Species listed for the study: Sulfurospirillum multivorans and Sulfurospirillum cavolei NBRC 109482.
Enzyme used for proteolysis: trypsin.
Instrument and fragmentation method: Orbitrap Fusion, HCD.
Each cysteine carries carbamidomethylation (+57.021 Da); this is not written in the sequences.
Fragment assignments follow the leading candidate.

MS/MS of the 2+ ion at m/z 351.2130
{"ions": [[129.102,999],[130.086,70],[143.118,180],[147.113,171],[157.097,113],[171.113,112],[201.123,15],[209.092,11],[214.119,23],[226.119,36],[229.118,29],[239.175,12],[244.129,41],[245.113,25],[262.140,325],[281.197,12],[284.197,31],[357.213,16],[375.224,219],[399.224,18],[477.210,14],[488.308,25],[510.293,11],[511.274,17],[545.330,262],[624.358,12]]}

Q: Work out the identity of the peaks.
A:
y1 147.11
y2 262.14
y3 375.22
y4 488.31
y5 545.33
b2 157.10
b3 214.12
y1-NH3 130.09
y2-H2O 244.13
y2-NH3 245.11
y3-H2O 357.21
a2 129.10
int GI-CO 143.12
int GI 171.11
int LD-CO 201.12
int LD 229.12
int GIL 284.20
int GILD 399.22

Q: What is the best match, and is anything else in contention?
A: GVGILDK
Confidence: very high, 99%

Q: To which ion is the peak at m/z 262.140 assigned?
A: Ion: y2. m/z: 262.140. Corresponds to the last 2 residues (DK), charge 1+.